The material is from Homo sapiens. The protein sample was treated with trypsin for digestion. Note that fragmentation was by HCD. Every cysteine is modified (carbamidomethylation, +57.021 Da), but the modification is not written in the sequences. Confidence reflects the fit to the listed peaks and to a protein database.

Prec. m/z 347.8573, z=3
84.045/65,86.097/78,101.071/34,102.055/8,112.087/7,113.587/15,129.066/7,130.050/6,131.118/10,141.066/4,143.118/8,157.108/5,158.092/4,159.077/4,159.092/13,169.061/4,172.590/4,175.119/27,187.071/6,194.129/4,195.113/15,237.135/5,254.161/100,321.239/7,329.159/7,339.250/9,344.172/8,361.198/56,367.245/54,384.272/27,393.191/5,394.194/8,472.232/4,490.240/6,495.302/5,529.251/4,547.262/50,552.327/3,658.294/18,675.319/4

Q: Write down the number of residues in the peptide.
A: Residues: 8.

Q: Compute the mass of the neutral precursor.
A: Multiplying (m/z − 1.00728) by 3 gives a neutral mass of 1040.550 Da.

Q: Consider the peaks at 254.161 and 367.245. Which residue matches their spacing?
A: Here the gap is 113.084, a match for leucine or isoleucine (L/I) with its residue mass of 113.084.

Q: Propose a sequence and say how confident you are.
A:
  RPLQGEWR, 0.99

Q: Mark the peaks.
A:
imm E-H2O	84.045
imm L/I	86.097
imm Q	101.071
imm E	102.055
imm R-NH3	112.087
y1-H2O	157.108
y1-NH3	158.092
internal GE-CO	159.077
imm W	159.092
internal GE-H2O	169.061
y2-NH3++	172.590
y1	175.119
internal GE	187.071
b2-NH3	237.135
b2	254.161
y5-H2O++	329.159
a3	339.250
y2-NH3	344.172
y2	361.198
b3	367.245
y3-H2O	472.232
y3	490.240
b4	495.302
y4-H2O	529.251
y4	547.262
b5	552.327
y5-NH3	658.294
y5	675.319

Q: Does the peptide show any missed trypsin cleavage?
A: No.

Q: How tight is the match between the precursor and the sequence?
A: A theoretical m/z of 347.8578 puts the error at -1.4 ppm.

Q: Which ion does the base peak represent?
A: The peak at m/z 254.161 belongs to b2, i.e. the first 2 residues (RP), charge 1+.